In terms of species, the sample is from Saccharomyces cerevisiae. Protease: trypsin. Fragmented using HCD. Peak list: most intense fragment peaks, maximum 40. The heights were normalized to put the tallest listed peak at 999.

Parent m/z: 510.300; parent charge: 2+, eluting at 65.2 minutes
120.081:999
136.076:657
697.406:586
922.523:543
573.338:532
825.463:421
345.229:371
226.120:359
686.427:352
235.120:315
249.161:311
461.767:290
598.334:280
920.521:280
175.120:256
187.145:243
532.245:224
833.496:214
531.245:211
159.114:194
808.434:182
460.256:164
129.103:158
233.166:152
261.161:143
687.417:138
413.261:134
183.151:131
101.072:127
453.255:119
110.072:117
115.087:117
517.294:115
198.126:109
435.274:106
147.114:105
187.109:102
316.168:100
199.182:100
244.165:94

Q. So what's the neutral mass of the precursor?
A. Applying (m/z − 1.00728) × 2 yields 1018.585 Da.

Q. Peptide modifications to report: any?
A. No.

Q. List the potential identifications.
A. VSFLLDGLR
Reliability: firm

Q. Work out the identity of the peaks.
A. 175.120: y1, 345.229: y3, 460.256: y4, 573.338: y5, 686.427: y6, 833.496: y7, 920.521: y8, 187.109: b2, 316.168: b3-H2O, 159.114: a2, 120.081: immonium F

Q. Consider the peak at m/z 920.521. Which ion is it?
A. m/z 920.521, ion y8, the last 8 residues (SFLLDGLR), charge 1+.

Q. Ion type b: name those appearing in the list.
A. b2.

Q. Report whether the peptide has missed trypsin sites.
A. None.